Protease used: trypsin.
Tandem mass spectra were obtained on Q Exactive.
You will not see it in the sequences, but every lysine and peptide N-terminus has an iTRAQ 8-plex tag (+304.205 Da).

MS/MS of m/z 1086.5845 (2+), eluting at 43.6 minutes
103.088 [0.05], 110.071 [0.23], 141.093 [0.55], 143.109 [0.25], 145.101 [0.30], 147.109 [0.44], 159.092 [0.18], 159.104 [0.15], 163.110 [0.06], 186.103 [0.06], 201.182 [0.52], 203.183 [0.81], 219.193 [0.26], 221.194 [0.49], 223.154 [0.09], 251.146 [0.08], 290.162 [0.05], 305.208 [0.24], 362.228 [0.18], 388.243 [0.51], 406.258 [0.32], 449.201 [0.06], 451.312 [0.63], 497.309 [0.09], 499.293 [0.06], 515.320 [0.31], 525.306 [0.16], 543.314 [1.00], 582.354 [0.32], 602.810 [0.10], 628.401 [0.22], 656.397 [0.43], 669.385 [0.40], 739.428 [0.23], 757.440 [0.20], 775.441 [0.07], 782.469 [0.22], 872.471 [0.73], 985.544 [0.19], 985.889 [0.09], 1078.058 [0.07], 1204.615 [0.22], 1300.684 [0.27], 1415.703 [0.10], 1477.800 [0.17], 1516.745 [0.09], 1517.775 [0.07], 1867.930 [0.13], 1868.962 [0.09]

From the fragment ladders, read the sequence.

The precursor, m/z 1086.5845 with charge state 2+, has neutral mass 2171.154 Da.

y ladder, starting at 19.018 for water plus a proton, read from the C-terminus:
y1 451.312: +432.294 = K(+304.21)
y2 582.354: +131.042 = M
y3 669.385: +87.031 = S
y4 782.469: +113.084 = L/I
y? 1300.684: +518.215 = a gap that this step does not resolve
y? 1415.703: +115.019 = possibly D
y? 1516.745: +101.042 = T
Step from the last y ion to MH+: 655.42 = a gap that this step does not resolve

Start at 1.007 (a proton) and follow the b series from the N-terminus:
b1 406.258: +405.251 = T with the terminal +304.21
b2 543.314: +137.056 = H
b3 656.397: +113.083 = L/I
b4 757.440: +101.043 = T
b5 872.471: +115.031 = possibly D
b? 1204.615: +332.144 = a gap that this step does not resolve

Across the two ladders, b 1204.615 to the complement of y 782.469: 186.08 = W

Partial sequence: THLT[gap 115.031][gap 332.144]WLSMK. Each L may be isoleucine.

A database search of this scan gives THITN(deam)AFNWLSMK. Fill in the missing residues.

115.031 Da is N(deam), whose residues add up to 115.027.
332.144 Da is AFN, whose residues add up to 332.148.
The peptide's calculated mass is 2171.166 Da.

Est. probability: 99%
Assignments: 543.31 -> b2; 872.47 -> b5; 451.31 -> y1; 656.40 -> b3; 669.39 -> y3; 406.26 -> b1; 582.35 -> y2; 515.32 -> a2; 1300.68 -> y8; 305.21 -> cleaved tag; 110.07 -> H immonium; 739.43 -> b4-H2O; 628.40 -> a3; 782.47 -> y4; 1204.62 -> b8; 757.44 -> b4; 159.09 -> W immonium; 525.31 -> b2-H2O; 602.81 -> b8 2+; 1415.70 -> y9; 223.15 -> HI-CO internal; 1516.75 -> y10; 251.15 -> HI internal; 1078.06 -> prec-NH3 2+